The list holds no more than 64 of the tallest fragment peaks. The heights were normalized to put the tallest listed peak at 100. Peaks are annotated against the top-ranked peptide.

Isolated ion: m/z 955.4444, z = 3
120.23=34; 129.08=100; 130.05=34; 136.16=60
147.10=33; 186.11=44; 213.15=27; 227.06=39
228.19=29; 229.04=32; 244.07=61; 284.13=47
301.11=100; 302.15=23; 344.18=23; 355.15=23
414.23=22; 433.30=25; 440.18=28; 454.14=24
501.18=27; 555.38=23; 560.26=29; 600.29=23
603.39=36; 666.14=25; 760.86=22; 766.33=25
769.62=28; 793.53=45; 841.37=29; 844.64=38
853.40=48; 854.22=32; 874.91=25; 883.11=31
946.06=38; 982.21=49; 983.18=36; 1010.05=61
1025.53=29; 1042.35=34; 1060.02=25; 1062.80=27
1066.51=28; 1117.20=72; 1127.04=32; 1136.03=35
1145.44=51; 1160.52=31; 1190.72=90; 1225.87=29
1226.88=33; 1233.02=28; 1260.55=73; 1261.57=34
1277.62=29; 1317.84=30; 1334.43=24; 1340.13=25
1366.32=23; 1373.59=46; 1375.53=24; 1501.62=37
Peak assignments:
  147.10 y1
  603.39 y4
  766.33 y5
  853.40 y6
  1145.44 y8
  1260.55 y9
  1373.59 y10
  1501.62 y11
  501.18 y11^3+
  844.64 y12^2+
  1010.05 y15^2+
  1066.51 y16^2+
  1117.20 y17^2+
  1190.72 y18^2+
  1225.87 y19^2+
  1340.13 y21^2+
  186.11 b2
  301.11 b3
  414.23 b4
  129.08 y1-H2O
  120.23 imm F
  136.16 imm Y
  854.22 y6 isotope
  1261.57 y9 isotope
Match: GQDLAFTLSEDWQIDYESYNWRK (secure, 99%)
Elemental formula: C130H182N32O42; Share of listed intensity explained: 48%; Backbone bonds with an ion: 16 of 22; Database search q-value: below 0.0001; Neutral mass: 2863.311 Da

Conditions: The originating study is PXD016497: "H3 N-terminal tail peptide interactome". Organism: Xenopus laevis. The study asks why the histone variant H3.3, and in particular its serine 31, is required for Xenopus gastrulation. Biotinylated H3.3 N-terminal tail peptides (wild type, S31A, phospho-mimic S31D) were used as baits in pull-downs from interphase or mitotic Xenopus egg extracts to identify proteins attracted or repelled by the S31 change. Sample details: material: egg extract; extract: biotinylated H3.3 N-terminal tail peptide pull-down, streptavidin beads. The peptides result from digestion with trypsin. Mass spectrometer: Orbitrap Fusion. Fragmentation method: HCD. Fragments were measured at unit resolution, so match them within 0.5 m/z.